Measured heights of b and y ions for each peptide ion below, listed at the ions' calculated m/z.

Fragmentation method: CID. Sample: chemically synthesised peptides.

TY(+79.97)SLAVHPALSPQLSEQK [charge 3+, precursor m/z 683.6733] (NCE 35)
275.1714, 400 = y2
345.0846, 2700 = b2
404.2140, 300 = y3
415.2243, 1600 = y7(2+)
426.6862, 2400 = b7(2+)
432.1166, 900 = b3
458.7404, 300 = y8(2+)
475.2126, 300 = b8(2+)
491.2460, 700 = y4
510.7311, 2500 = b9(2+)
515.2824, 300 = y9(2+)
545.2007, 700 = b4
567.2732, 1899 = b10(2+)
599.3273, 5600 = y11(2+)
604.3301, 800 = y5
610.7892, 1300 = b11(2+)
616.2378, 500 = b5
659.3156, 1400 = b12(2+)
667.8568, 1800 = y12(2+)
715.3062, 1100 = b6
717.3910, 1200 = y13(2+)
723.3448, 500 = b13(2+)
732.3887, 200 = y6
752.9095, 2300 = y14(2+)
779.8869, 400 = b14(2+)
809.4516, 1800 = y15(2+)
823.4029, 100 = b15(2+)
829.4414, 4099 = y7
852.3652, 9999 = b7
852.9676, 9198 = y16(2+)
887.9242, 200 = b16(2+)
916.4734, 2700 = y8
951.9535, 300 = b17(2+)
974.4824, 1999 = y17(2+)
1020.4550, 200 = b9
1029.5575, 1899 = y9
1100.5946, 800 = y10
1133.5391, 300 = b10
1197.6473, 3798 = y11
1220.5712, 300 = b11

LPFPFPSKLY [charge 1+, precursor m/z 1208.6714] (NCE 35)
358.2125, 200 = b3
423.2602, 300 = y3
455.2653, 200 = b4
602.3337, 1800 = b5
607.3450, 5000 = y5
699.3865, 100 = b6
754.4134, 600 = y6
786.4185, 500 = b7
851.4662, 9999 = y7
914.5134, 4199 = b8
998.5346, 4599 = y8
1027.5975, 5497 = b9
1095.5874, 1999 = y9

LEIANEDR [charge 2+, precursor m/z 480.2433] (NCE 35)
175.1190, 200 = y1
243.1339, 5800 = b2
290.1459, 700 = y2
356.2180, 1300 = b3
359.1799, 1100 = y6(2+)
419.1885, 500 = y3
423.7012, 200 = y7(2+)
427.2551, 800 = b4
533.2314, 2199 = y4
541.2980, 200 = b5
604.2686, 4799 = y5
670.3406, 200 = b6
717.3526, 9999 = y6
785.3676, 100 = b7
846.3952, 400 = y7

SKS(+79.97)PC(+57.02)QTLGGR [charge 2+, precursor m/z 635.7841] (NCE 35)
216.1343, 2500 = b2
232.1404, 300 = y2
289.1619, 1200 = y3
383.1326, 1000 = b3
396.1951, 200 = y7(2+)
402.2459, 1000 = y4
444.7214, 1200 = y8(2+)
480.1854, 200 = b4
503.2936, 1600 = y5
520.2175, 200 = b9(2+)
528.2206, 500 = y9(2+)
548.7283, 500 = b10(2+)
592.2681, 500 = y10(2+)
768.2746, 300 = b6
791.3829, 300 = y7
869.3223, 100 = b7
888.4356, 9999 = y8
982.4064, 400 = b8
1039.4279, 100 = b9
1055.4340, 1700 = y9
1096.4493, 200 = b10

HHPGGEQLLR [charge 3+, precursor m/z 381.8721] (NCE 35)
175.1190, 800 = y1
186.5926, 100 = b3(2+)
201.1472, 500 = y3(2+)
215.1033, 700 = b4(2+)
243.6140, 500 = b5(2+)
265.1765, 400 = y4(2+)
275.1251, 6098 = b2
288.2030, 2199 = y2
308.1353, 4799 = b6(2+)
358.2085, 1000 = y6(2+)
372.1779, 5000 = b3
401.2871, 3701 = y3
429.1993, 1999 = b4
435.2456, 8500 = y8(2+)
485.2487, 1899 = b9(2+)
486.2208, 500 = b5
503.7751, 9999 = y9(2+)
529.3456, 2800 = y4
615.2634, 700 = b6
658.3882, 200 = y5
715.4097, 500 = y6
743.3220, 300 = b7
772.4312, 100 = y7

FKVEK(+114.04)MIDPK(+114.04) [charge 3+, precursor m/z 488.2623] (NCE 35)
179.6079, 100 = y2(2+)
237.1214, 200 = y3(2+)
261.1557, 1100 = y1
276.1707, 800 = b2
293.6634, 200 = y4(2+)
358.2085, 9701 = y2
359.1836, 1999 = y5(2+)
373.7134, 700 = b5(2+)
375.2391, 300 = b3
439.2336, 1899 = b6(2+)
473.2354, 5297 = y3
480.2526, 1200 = y6(2+)
495.7757, 1200 = b7(2+)
504.2816, 900 = b4
544.7739, 500 = y7(2+)
553.2892, 9999 = b8(2+)
586.3195, 800 = y4
594.3081, 600 = y8(2+)
601.8156, 900 = b9(2+)
658.3556, 300 = y9(2+)
717.3600, 400 = y5
746.4196, 500 = b5
877.4600, 600 = b6
990.5441, 200 = b7
1105.5710, 200 = b8